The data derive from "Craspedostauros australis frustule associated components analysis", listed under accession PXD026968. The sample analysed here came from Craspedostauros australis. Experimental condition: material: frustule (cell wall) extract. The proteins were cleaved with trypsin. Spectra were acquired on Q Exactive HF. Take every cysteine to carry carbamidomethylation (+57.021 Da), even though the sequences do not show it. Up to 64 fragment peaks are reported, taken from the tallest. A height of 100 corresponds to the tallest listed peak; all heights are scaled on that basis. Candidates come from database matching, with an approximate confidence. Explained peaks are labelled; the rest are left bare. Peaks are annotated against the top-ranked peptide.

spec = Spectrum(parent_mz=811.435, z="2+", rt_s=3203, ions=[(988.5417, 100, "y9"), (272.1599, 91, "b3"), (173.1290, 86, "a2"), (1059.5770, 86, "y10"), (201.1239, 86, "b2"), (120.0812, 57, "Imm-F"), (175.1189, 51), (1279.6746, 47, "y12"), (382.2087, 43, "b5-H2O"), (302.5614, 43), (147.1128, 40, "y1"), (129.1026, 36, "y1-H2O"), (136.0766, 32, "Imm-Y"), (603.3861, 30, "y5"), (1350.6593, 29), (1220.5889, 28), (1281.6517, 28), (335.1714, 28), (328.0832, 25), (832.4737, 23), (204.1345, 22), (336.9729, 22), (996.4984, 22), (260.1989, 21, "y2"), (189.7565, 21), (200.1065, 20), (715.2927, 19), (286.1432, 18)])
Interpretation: SLAAGYAGVDNPVFLK
Probability correct: 0.99
Modified residues: none
Chemical formula: C75H116N18O22
Monoisotopic mass: 1620.8512 Da